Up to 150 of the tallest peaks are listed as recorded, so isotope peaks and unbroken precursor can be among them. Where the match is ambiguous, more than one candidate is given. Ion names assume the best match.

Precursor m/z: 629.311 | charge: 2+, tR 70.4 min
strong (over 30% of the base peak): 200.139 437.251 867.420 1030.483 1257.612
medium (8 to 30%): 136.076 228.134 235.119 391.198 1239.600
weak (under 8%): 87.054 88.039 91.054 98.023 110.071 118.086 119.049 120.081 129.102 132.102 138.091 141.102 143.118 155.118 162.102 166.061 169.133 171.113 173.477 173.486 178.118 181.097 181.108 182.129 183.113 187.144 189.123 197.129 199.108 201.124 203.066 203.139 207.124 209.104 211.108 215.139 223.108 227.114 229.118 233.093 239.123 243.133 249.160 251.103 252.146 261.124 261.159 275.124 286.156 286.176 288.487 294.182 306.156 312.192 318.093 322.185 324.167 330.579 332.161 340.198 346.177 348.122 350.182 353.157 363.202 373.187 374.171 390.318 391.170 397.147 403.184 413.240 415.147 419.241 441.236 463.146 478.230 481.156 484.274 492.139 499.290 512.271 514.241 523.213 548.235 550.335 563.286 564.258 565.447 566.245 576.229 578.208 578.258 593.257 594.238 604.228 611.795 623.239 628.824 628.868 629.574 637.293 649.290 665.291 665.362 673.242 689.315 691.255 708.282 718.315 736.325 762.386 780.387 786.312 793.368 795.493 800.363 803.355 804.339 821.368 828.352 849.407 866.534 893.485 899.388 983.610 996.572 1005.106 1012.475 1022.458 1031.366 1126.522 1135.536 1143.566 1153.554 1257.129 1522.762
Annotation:
ion	m/z
p	1257.612
y9	1030.483
a2	200.139
y8	867.420
y4	437.251
internal PH	235.119
b2	228.134
immonium Y	136.076
b3	391.198
y3	340.198
y7	780.387
b7	821.368
y5	550.335
immonium H	110.071
y6	665.362
internal PHA	306.156
internal PH-28	207.124
internal SDD	318.093
y4-18	419.241
y10	1143.566
internal HA	209.104
internal YSDD	481.156
y9-18	1012.475
b7-17	804.339
immonium D	88.039
b10	1126.522
internal YS	251.103
b3-17	374.171
b6	708.282
y8-18	849.407
internal YS-28	223.108
b3-18	373.187
b4	478.230
b5-17	576.229
internal DI-28	201.124
a3	363.202
b7-18	803.355
b5	593.257
a1	87.054
internal SD	203.066
b2-17	211.108
internal HA-28	181.108
internal DI	229.118
a7	793.368
y10-18^2	563.286
y2	203.139
b6-17	691.255
y1	132.102
internal YS-18	233.093
y3-18	322.185
Top candidate: NLYSDDIPHAL 99%
PTMs: none | Molecular formula: C56H84N14O19 | Theoretical neutral mass: 1256.6037 Da | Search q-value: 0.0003 | Source protein: Eukaryotic translation initiation factor 3 subunit E (EIF3E, P60228) | Residues: 60-70 | Protein's organism: Homo sapiens | Neutral mass: 1256.607 Da | Residues whose order the peaks leave open: none

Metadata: organism=Homo sapiens. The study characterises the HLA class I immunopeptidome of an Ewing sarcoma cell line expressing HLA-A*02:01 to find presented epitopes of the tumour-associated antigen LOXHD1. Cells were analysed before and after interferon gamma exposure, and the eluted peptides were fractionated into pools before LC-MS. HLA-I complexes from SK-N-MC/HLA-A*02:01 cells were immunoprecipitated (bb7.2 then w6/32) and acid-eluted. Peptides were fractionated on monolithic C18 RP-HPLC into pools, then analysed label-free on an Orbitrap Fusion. Sample details: run type: fraction series; strain: SK-N-MC expressing HLA-A*02:01; material: cells; health: Ewing sarcoma; treatment: untreated; extract: HLA class I peptides (bb7.2 immunoprecipitation); fraction: 3. The analysis was done without digesting the sample with a protease. Spectra were acquired on Orbitrap Fusion.